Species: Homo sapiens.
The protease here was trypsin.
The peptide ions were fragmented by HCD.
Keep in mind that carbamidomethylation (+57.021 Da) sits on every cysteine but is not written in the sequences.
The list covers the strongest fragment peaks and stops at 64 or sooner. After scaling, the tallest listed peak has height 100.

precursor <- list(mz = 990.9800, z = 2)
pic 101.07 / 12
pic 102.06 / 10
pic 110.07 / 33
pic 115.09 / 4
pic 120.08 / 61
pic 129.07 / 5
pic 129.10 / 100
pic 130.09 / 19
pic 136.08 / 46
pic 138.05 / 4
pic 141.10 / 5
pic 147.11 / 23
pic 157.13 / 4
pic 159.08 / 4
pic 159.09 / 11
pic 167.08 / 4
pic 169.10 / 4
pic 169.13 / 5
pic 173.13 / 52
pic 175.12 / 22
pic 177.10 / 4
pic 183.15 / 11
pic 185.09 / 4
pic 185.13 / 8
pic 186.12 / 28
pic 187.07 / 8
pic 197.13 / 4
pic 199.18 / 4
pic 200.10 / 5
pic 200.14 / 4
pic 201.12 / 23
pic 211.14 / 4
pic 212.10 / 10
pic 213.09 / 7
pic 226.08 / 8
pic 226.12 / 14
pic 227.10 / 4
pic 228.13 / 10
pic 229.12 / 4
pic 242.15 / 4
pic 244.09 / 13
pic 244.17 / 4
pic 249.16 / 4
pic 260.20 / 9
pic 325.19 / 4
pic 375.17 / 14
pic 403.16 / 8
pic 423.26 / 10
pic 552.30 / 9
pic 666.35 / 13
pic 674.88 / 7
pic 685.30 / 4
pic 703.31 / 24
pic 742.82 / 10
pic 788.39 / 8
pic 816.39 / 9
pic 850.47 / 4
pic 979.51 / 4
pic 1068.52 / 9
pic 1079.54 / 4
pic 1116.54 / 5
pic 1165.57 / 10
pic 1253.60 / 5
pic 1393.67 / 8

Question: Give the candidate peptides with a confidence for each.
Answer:
1) [Gln->pyro-Glu]-QSGFGKDLGEEALNEYLK: 99%

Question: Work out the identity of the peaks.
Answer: immonium Q 101.07, immonium E 102.06, immonium F 120.08, y(1)-H2O 129.10, y(1)-NH3 130.09, immonium Y 136.08, y(1) 147.11, y(2) 260.20, a(4) 375.17, b(4) 403.16, y(3) 423.26, y(4) 552.30, y(5) 666.35, b(7)-H2O 685.30, b(7) 703.31, b(8) 816.39, y(7) 850.47, y(8) 979.51, y(10) 1165.57, y(12) 1393.67

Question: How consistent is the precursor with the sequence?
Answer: We calculate m/z 990.9811, so the error is -1.1 ppm.

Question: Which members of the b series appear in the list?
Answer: b4, b7 and b8.